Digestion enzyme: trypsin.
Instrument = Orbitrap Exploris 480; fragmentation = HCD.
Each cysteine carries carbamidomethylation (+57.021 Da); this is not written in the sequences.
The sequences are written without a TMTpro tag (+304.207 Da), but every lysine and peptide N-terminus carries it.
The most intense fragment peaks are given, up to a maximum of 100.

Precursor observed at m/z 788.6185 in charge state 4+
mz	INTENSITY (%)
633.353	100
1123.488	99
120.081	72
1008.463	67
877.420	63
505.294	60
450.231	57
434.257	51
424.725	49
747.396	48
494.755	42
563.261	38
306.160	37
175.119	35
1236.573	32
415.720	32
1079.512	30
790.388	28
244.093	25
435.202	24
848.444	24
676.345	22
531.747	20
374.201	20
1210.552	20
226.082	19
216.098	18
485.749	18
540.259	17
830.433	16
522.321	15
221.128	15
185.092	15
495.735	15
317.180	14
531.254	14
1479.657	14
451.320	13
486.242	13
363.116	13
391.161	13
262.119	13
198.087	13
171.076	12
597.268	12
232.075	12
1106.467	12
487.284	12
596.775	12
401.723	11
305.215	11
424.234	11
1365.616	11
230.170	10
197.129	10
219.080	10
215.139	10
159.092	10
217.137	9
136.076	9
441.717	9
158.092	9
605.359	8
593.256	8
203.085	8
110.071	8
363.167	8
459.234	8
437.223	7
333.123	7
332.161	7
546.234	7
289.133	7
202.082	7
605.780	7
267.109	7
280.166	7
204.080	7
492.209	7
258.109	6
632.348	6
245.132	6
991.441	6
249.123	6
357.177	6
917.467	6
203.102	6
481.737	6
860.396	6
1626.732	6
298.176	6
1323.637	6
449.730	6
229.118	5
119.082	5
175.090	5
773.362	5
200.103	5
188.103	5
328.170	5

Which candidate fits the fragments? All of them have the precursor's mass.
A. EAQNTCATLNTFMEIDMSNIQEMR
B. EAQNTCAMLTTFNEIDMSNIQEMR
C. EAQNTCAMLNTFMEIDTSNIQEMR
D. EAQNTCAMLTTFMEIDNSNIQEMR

Answer: B
Per candidate, the matched b and y ions number 17 for A, 20 for B, 16 for C and 18 for D.

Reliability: 99%
Explained peaks:
120.081: immonium F
158.092: y1-NH3
175.090: int(AM-CO)
175.119: y1
185.092: int(TT-H2O)
188.103: int(NT-CO)
197.129: int(LT-H2O)
198.087: int(NT-H2O)
200.103: int(AQ)
202.082: int(SN)
203.085: int(AM)
203.102: int(TT)
204.080: int(CA-CO)
215.139: int(LT)
216.098: int(NT)
217.137: int(ML-CO)
219.080: int(MS)
221.128: int(TF-CO)
226.082: int(NE-H2O)
229.118: int(ID)
232.075: int(CA)
244.093: int(NE)
245.132: int(ML)
249.123: int(TF)
258.109: int(QE)
262.119: int(FN)
289.133: y2-NH3
305.215: tag ion
306.160: y2
333.123: int(TCA)
357.177: int(NEI)
363.116: int(CAM)
363.167: int(TFN)
391.161: int(FNE)
434.257: b1
435.202: y3
487.284: b2-H2O
492.209: int(TFNE)
505.294: b2
546.234: y4-NH3
563.261: y4
605.359: a3
633.353: b3
676.345: y5
747.396: b4
773.362: y6-NH3
790.388: y6
830.433: b5-H2O
848.444: b5
860.396: y7-NH3
877.420: y7
991.441: b6-NH3
1079.512: b7
1106.467: y9-NH3
1123.488: y9
1210.552: b8
1236.573: y10
1323.637: b9
1365.616: y11
1479.657: y12
1626.732: y13